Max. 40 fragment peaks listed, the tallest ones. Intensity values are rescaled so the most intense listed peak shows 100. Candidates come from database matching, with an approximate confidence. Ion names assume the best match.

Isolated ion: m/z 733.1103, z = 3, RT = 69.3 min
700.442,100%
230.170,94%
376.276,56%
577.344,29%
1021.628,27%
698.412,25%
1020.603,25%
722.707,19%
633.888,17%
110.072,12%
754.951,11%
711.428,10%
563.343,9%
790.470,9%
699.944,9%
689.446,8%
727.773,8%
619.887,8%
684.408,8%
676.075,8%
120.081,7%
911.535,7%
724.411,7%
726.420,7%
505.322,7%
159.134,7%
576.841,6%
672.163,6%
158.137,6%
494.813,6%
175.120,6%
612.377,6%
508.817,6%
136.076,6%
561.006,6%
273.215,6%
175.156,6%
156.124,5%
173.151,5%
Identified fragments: imm H at 110.072, tag ion at 230.170, a1 at 273.215, y1 at 376.276, y2 at 505.322, b5^2 at 508.817, b6^2 at 577.344, b7^2 at 633.888, y4 at 689.446, b8^2 at 698.412, b9^2 at 754.951, b10^2 at 790.470, b12^2 at 911.535
Peptide candidates:
- (tmt)-ATEK(tmt)QHIELALEK(tmt)	confident
Elemental formula: C90[13C]12H172N21[15N]3O28; Theoretical neutral mass: 2196.3087 Da; Backbone bonds with an ion: 8 of 12; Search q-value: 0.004

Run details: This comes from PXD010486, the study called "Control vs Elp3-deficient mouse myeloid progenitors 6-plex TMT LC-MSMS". Species sampled: Mus musculus. FACS-sorted Lin- Sca1- Kit+ cells; RIPA lysis, methanol-chloroform precipitation, TCEP/iodoacetamide, trypsin; TMT 6-plex labelling, offline C18 reversed-phase fractionation into 10 pools; nanoLC C18, Q Exactive Plus, top-20 DDA HCD. Sample conditions: material: bone marrow myeloid progenitor cells (Lineage- Sca1- Kit+); genotypes mixed: control (Elp3 floxed) and Elp3-deficient (Elp3 floxed vav-iCre), 3 each. Digest: trypsin.